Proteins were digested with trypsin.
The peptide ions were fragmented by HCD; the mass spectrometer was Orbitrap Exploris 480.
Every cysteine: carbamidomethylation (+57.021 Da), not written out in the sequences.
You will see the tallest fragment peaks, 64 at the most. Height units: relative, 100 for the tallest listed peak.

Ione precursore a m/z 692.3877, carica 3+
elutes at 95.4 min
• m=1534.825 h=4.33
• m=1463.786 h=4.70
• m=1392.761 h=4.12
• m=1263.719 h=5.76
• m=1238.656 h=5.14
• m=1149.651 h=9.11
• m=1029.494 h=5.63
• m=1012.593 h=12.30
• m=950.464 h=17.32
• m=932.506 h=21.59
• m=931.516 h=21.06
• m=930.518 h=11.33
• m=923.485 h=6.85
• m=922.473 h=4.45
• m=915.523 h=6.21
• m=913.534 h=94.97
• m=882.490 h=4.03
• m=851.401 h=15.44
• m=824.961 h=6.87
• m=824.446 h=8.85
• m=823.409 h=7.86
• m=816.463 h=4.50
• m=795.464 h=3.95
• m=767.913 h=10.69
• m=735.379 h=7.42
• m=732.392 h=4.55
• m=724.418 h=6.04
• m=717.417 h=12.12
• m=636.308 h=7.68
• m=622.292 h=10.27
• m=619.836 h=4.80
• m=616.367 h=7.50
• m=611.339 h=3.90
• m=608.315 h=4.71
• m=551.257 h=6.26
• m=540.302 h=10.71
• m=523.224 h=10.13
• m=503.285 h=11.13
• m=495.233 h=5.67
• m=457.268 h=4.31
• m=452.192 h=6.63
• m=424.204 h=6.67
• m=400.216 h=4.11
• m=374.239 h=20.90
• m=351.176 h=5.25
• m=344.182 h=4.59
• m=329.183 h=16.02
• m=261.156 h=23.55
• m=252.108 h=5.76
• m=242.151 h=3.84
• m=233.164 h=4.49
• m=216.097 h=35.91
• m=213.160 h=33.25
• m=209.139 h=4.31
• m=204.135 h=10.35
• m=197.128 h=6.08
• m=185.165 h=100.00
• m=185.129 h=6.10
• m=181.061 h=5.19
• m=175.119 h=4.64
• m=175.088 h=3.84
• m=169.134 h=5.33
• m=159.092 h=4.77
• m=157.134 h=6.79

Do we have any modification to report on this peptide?
Negative.

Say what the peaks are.
LA-CO internal 157.134, VP-CO internal 169.134, LA internal 185.129, a2 185.165, VP internal 197.128, y2 204.135, b2 213.160, SQ internal 216.097, QL internal 242.151, NH internal 252.108, y3 261.156, SQL internal 329.183, TLE internal 344.182, NHV internal 351.176, y4 374.239, SQLA internal 400.216, AENH internal 452.192, y9++ 457.268, y5 503.285, PVTLE internal 540.302, y6 616.367, y7 717.417, y14++ 732.392, y15++ 767.913, y16++ 824.446, y9 913.534, y18-NH3++ 923.485, y10 1012.593, y11 1149.651, y12 1263.719, y13 1392.761, y14 1463.786, y15 1534.825

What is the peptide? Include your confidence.
LVSQLAAENHVPVTLELGGK
Estimated confidence: 0.99
Not ruled out: n/a

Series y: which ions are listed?
y2, y3, y4, y5, y6, y7, y9, y10, y11, y12, y13, y14, y15 and y16.